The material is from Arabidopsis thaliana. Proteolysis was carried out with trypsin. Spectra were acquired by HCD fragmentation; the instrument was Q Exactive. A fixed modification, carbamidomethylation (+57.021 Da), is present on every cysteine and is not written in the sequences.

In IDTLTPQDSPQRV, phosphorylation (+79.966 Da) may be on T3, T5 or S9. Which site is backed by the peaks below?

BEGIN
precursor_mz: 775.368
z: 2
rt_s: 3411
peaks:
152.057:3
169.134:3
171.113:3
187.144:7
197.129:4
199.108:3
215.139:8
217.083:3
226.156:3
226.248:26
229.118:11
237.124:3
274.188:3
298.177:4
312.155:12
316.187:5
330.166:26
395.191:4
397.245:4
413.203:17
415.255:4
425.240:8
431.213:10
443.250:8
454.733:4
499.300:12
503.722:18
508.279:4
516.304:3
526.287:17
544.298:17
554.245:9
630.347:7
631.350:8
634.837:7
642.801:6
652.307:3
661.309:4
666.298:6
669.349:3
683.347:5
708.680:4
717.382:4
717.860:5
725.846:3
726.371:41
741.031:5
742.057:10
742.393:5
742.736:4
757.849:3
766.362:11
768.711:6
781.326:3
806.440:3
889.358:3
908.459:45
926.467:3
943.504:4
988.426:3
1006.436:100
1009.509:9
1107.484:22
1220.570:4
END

S9 bears the modification, and the peptide is IDTLTPQDS(+79.97)PQRV. y(8)(2+) at 503.722, b(5) at 544.298 and y(8) at 1006.436 can be explained by S9 but not by T5. Ion(s) b(3) at 330.166, y(8) at 1006.436 and y(9) at 1107.484: match for S9, no match for T3.

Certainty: 99%
Ions assigned: 274.188 is y(2) | 499.300 is y(4) | 666.298 is y(5) | 781.326 is y(6) | 1006.436 is y(8) | 503.722 is y(8)(2+) | 1107.484 is y(9) | 554.245 is y(9)(2+) | 1220.570 is y(10) | 661.309 is y(11)(2+) | 229.118 is b(2) | 330.166 is b(3) | 443.250 is b(4) | 544.298 is b(5) | 683.347 is y(6)-H3PO4 | 908.459 is y(8)-H3PO4 | 988.426 is y(8)-H2O | 454.733 is y(8)-H3PO4(2+) | 1009.509 is y(9)-H3PO4 | 652.307 is y(11)-H2O(2+) | 312.155 is b(3)-H2O | 425.240 is b(4)-H2O | 526.287 is b(5)-H2O | 415.255 is a(4) | 516.304 is a(5) | 766.362 is p-H2O(2+) | 171.113 is TP-CO internal | 187.144 is TL-CO internal | 197.129 is TL-H2O internal | 199.108 is TP internal | 215.139 is TL internal | 217.083 is DT internal | 298.177 is TLT-H2O internal | 316.187 is TLT internal | 431.213 is DTLT internal